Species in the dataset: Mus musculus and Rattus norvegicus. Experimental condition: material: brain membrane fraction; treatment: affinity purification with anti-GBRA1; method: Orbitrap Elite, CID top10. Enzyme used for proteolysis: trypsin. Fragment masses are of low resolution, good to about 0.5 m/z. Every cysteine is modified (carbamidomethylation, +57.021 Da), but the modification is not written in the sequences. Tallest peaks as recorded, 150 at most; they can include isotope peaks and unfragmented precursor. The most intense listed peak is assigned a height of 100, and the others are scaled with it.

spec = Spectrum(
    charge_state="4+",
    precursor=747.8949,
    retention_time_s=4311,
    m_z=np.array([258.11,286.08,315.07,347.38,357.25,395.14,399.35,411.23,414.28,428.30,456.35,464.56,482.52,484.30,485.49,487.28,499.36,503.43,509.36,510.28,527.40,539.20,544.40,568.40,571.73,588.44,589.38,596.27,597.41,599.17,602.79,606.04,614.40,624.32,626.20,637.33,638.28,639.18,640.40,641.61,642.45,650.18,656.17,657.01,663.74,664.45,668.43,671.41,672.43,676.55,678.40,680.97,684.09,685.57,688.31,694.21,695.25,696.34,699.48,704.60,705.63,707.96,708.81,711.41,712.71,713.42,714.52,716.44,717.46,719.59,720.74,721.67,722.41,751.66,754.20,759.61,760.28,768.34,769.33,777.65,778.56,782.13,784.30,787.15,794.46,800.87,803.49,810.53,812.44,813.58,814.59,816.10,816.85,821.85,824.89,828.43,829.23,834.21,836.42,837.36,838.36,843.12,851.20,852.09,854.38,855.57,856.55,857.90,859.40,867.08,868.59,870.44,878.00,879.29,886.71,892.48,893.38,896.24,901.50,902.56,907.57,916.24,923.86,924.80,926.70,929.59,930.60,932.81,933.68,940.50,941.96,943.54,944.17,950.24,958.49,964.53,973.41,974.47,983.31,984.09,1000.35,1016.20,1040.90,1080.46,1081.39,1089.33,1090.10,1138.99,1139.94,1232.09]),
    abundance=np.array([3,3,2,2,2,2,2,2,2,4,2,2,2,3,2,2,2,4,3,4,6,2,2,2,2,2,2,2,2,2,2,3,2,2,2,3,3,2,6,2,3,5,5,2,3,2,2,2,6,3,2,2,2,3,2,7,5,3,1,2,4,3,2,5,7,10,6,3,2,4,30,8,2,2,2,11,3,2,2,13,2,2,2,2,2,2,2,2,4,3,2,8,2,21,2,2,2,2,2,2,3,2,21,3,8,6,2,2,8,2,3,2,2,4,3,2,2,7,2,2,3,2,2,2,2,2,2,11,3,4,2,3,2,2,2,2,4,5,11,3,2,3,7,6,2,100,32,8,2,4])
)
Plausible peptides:
  VADQLWVPDTYFLND[Dehydrated]KKSFVHGVTVK, probability 0.60
  VADQLWVPDTYFLNDKKS[Dehydrated]FVHGVTVK, probability 0.15
  VADQLWVPDTYFLNDKKSFVHGVT[Dehydrated]VK, probability 0.05
Positional isomers that this scan does not fully resolve.
Neutral mass: 2987.550 Da
Fragment annotation (top candidate): 503.43 y5; 640.40 y6; 777.65 y14(2+); 851.20 y15(2+); 932.81 y16(2+); 983.31 y17(2+); 1089.33 y19(2+); 1138.99 y20(2+); 759.61 y20(3+); 821.85 y21(3+); 859.40 y22(3+); 286.08 b3; 527.40 b5; 713.42 b6; 812.44 b7; 720.74 y13(2+) or y19-H2O(3+); 813.58 b7 isotope